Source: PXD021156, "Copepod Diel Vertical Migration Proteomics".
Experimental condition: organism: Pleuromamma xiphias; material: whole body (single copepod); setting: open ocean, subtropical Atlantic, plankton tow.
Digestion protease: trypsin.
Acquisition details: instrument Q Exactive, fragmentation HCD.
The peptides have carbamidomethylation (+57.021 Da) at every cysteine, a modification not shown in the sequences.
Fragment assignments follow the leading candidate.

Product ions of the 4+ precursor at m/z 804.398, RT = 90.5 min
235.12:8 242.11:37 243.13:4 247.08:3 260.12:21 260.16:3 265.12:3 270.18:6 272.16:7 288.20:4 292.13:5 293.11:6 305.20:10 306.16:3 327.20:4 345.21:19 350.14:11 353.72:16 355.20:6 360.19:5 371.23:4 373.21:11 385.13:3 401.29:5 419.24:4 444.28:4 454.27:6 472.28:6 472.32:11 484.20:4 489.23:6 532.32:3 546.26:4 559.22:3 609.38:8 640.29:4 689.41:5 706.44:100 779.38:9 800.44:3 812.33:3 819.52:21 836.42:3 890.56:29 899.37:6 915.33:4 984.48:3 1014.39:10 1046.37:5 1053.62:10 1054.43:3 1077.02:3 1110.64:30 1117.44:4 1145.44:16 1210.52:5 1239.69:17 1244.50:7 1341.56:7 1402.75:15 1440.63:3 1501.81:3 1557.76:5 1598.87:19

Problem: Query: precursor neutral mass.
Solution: The value is 3213.563 Da, the product of (m/z − 1.00728) and 4.

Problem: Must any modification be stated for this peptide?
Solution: Negative.

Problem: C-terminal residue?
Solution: It is arginine (R).

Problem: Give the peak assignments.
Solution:
internal PH: 235.12
b3-18: 242.11
b3: 260.12
internal YE-28: 265.12
internal GLV: 270.18
internal TGL: 272.16
y2: 288.20
internal GYA: 292.13
internal YE: 293.11
y5^2: 305.20
internal PHA: 306.16
a4: 345.21
internal YEG: 350.14
y6^2: 353.72
b4-18: 355.20
internal PVY: 360.19
internal TGLV: 371.23
b4: 373.21
y3: 401.29
internal ALPH: 419.24
a5: 444.28
b5-18: 454.27
b5: 472.28
y4: 472.32
internal PVYE: 489.23
internal PHAIL: 532.32
internal PVYEG: 546.26
y5: 609.38
y6-17: 689.41
y6: 706.44
y7: 819.52
y8: 890.56
y9: 1053.62
y10: 1110.64
y11: 1239.69
y12: 1402.75
y13: 1501.81
y14: 1598.87

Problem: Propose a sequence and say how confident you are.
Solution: TTGLVCDSGDGVSHMVPVYEGYALPHAILR
Reliability: 99%

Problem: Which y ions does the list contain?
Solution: y2, y3, y4, y5, y6, y7, y8, y9, y10, y11, y12, y13 and y14.

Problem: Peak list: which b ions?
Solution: b3, b4 and b5.